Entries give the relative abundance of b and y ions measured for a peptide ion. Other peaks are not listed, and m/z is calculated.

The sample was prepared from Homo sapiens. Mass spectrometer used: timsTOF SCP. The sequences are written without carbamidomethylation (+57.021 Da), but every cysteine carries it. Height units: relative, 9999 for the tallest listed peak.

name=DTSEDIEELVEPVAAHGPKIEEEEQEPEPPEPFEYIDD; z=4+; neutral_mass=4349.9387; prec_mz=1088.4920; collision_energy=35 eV
Ion m/z,intensity,annotation
249.07,9936,y2
304.11,6752,b3
362.16,4091,y3
433.16,5908,b4
525.22,8183,y4
548.18,5000,b5
654.26,4091,y5
661.27,4804,b6
790.31,6493,b7
898.38,5131,y7
1221.53,8442,y10
1259.60,9999,b23++
1260.55,2142,b11
1447.63,3830,y12
//

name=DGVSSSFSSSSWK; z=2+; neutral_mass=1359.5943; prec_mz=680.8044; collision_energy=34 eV
Ion m/z,intensity,annotation
272.12,9999,b3
359.16,9921,b4
420.22,4841,y3
681.32,7382,y6
915.42,2856,y8
1002.45,9760,y9
1089.48,3174,y10
1188.55,2380,y11
//

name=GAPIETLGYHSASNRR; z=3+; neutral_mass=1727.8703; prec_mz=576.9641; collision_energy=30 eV
Ion m/z,intensity,annotation
345.69,5297,y6++
414.22,4231,y7++
445.26,3889,y3
524.26,8373,y9++
569.29,2990,b6
580.80,5087,y10++
631.32,8246,y11++
695.84,9999,y12++
752.39,4956,y13++
800.91,5556,y14++
1160.59,2949,y10
//

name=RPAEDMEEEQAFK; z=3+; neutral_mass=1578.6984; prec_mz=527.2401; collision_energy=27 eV
Ion m/z,intensity,annotation
294.18,3757,y2
325.20,3540,b3
365.22,2329,y3
415.18,2732,b7++
454.24,3913,b4
493.28,2827,y4
569.27,9999,b5
608.25,2671,b10++
622.32,5463,y5
700.31,7421,b6
751.36,4472,y6
829.35,2236,b7
880.40,3261,y7
958.39,3137,b8
1011.45,2888,y8
//

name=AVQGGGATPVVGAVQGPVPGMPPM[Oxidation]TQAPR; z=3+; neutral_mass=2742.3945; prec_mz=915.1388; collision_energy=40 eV
Ion m/z,intensity,annotation
272.17,3601,y2
299.17,3257,b3
343.21,4213,y3
356.19,3601,b4
413.21,4711,b5
457.23,6054,y8++
471.27,3296,y4
522.75,345,y9++
541.27,1839,b7
551.26,3794,y10++
572.32,2912,y5
599.79,9384,y11++
642.32,3908,b8
697.85,9999,y13++
726.36,3945,y14++
739.37,2375,b9
790.39,5556,y15++
816.40,2566,y7
838.44,1571,b10
839.92,3103,y16++
875.44,4213,y17++
903.95,1494,y18++
913.46,2490,y8
937.51,4062,b11
994.53,1034,b12
1044.50,3332,y9
1051.55,4177,y21++
1065.57,3257,b13
1101.52,1686,y10
1164.64,1226,b14
1194.61,2031,y25++
1198.57,2107,y11
1292.70,2452,b15
1297.64,1456,y12
1394.69,690,y13
//

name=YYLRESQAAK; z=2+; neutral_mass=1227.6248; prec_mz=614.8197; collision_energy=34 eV
Ion m/z,intensity,annotation
218.15,4318,y2
289.19,9999,y3
504.28,4318,y5
596.32,9545,b4
725.36,4772,b5
789.42,6288,y7
812.39,3864,b6
902.51,4697,y8
940.45,6967,b7
1011.49,2500,b8
1065.57,1590,y9
1082.53,5908,b9
//

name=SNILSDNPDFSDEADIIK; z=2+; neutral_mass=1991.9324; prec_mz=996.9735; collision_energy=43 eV
Ion m/z,intensity,annotation
315.17,9999,b3
428.25,5805,b4
488.31,9999,y4
515.28,6020,b5
559.34,6879,y5
630.31,8925,b6
744.35,9569,b7
803.41,7094,y7
890.45,5912,y8
1363.64,2473,y12
//

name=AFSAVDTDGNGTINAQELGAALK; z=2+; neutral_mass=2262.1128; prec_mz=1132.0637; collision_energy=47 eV
Ion m/z,intensity,annotation
260.20,7685,y2
331.23,4238,y3
377.18,4970,b4
459.29,9999,y5
476.25,5253,b5
572.38,4633,y6
591.28,7118,b6
692.33,6948,b7
701.42,6327,y7
807.35,3332,b8
864.37,4858,b9
900.51,5986,y9
978.42,3108,b10
1014.56,2712,y10
1136.49,2768,b12
1228.69,2937,y12
1456.78,1864,y15
//

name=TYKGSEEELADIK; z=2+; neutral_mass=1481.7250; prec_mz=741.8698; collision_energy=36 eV
Ion m/z,intensity,annotation
260.20,7323,y2
375.22,7558,y3
393.21,9999,b3
446.26,8110,y4
450.23,5117,b4
559.34,4882,y5
666.31,5039,b6
688.39,6298,y6
795.35,7953,b7
817.43,3623,y7
946.47,8266,y8
1033.50,5590,y9
1037.48,4253,b9
1090.53,5903,y10
1218.62,3308,y11
1223.54,2912,b11
//

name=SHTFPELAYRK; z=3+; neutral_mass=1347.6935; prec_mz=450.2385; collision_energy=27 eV
Ion m/z,intensity,annotation
225.10,2424,b2
285.64,6620,b5++
303.21,4502,y2
326.15,9828,b3
390.22,7792,y6++
438.75,4243,y7++
466.28,3679,y3
473.21,4458,b4
523.75,5107,b9++
537.31,9999,y4
570.27,1385,b5
650.40,5107,y5
699.31,4284,b6
779.44,3593,y6
876.49,2597,y7
//

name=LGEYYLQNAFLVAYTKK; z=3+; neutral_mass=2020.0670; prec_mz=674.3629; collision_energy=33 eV
Ion m/z,intensity,annotation
275.21,6498,y2
300.16,4575,b3
376.26,6215,y3
411.76,6777,y7++
463.22,5873,b4
485.29,8925,y8++
539.32,508,y4
610.36,4746,y5
626.28,4802,b5
641.86,5537,y11++
698.40,6552,y12++
709.42,2485,y6
739.37,3559,b6
779.94,6103,y13++
822.51,3332,y7
861.47,9999,y14++
867.42,6440,b7
954.50,5649,y16++
969.58,3503,y8
981.47,1186,b8
1040.61,5029,y9
1052.50,1299,b9
1154.66,3672,y10
//

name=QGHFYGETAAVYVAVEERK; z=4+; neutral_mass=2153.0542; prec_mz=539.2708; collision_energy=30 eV
Ion m/z,intensity,annotation
303.21,5800,y2
323.15,2983,b3
330.69,8398,y5++
366.21,5082,y6++
410.17,6298,b7++
415.74,7900,y7++
432.26,4585,y3
460.70,6518,b8++
470.21,3591,b4
496.22,6850,b9++
497.27,6904,y8++
531.74,4917,b10++
546.81,5136,y9++
561.30,9999,y4
581.27,4973,b11++
582.32,7514,y10++
617.84,3757,y11++
633.28,3867,b5
660.37,3757,y5
690.30,3259,b6
712.34,2707,b13++
731.40,5195,y6
819.34,3149,b7
830.47,6298,y7
920.39,3369,b8
991.43,3093,b9
993.54,5414,y8
1092.60,3535,y9
//

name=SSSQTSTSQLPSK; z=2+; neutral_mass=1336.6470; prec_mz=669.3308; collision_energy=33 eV
Ion m/z,intensity,annotation
331.20,8222,y3
390.16,6547,b4
444.28,3908,y4
491.21,5937,b5
572.34,2436,y5
659.37,7612,y6
679.29,5175,b7
760.42,3806,y7
766.32,4416,b8
847.45,9999,y8
894.38,1066,b9
948.50,8373,y9
1007.46,2385,b10
1076.56,3757,y10
1104.52,2284,b11
1163.59,2335,y11
//